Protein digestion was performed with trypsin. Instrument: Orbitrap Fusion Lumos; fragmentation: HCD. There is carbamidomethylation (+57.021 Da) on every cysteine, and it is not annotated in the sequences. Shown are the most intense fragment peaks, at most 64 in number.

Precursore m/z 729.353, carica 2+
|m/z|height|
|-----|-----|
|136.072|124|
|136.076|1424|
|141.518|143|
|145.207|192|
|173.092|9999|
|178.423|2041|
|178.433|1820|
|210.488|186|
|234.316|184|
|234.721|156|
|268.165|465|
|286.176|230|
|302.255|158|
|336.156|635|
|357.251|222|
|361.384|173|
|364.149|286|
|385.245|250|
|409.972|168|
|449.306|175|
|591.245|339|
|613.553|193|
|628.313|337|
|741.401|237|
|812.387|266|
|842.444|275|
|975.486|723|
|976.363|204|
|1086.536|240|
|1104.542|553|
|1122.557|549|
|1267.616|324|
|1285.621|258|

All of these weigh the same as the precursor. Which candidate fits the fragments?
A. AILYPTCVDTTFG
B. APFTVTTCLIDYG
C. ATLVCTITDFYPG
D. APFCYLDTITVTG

C; ATLVCTITDFYPG. Matched b and y fragment ions: 0 for A, 0 for B, 8 for C and 0 for D.

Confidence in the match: near certain
Annotated peaks:
b2: 173.092
Imm-Y: 136.076
b9: 975.486
y3: 336.156
b10-H2O: 1104.542
b10: 1122.557
b3-H2O: 268.165
b6-H2O: 628.313
b11-H2O: 1267.616
TDF internal: 364.149
b8-H2O: 842.444
y7: 812.387
b11: 1285.621
b4: 385.245
b7-H2O: 741.401
b3: 286.176
a4: 357.251